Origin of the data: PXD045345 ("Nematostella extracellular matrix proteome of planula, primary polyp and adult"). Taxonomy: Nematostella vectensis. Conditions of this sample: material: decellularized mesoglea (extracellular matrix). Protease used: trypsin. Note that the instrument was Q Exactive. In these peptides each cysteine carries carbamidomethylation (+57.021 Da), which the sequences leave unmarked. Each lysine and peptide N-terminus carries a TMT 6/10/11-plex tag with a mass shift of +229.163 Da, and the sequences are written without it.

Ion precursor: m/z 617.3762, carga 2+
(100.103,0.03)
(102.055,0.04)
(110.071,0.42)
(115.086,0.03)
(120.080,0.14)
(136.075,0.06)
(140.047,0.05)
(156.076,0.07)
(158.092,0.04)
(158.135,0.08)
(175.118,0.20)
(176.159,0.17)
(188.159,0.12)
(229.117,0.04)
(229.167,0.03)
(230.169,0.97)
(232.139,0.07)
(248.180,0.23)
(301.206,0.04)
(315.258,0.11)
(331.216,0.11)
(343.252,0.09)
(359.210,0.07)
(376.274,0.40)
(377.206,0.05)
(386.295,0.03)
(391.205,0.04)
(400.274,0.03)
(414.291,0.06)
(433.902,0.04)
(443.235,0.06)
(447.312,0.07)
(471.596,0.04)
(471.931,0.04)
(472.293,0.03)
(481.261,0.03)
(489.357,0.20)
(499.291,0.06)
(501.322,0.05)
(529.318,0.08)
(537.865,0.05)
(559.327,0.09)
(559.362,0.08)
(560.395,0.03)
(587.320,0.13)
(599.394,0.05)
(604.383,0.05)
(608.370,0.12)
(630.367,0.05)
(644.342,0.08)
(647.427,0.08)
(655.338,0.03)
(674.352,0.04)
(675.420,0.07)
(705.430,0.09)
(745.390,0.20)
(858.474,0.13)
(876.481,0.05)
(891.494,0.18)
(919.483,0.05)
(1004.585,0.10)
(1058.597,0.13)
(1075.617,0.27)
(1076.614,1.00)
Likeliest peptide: LSEADLK
Confidence in the match: 40%
Close rivals: LSEDALK 5%; IGEDTIK 5%; LTDDAIK 5%
More than one peptide fits the precursor and some of the fragments.
Neutral mass: 1232.738 Da
Peak assignments (top candidate):
376.274: y1
489.357: y2
604.383: y3
675.420: y4
891.494: y6
343.252: b1
559.327: b3
630.367: b4
745.390: b5
858.474: b6
315.258: a1
608.370: parent-18^2+
102.055: imm E
230.169: intact tag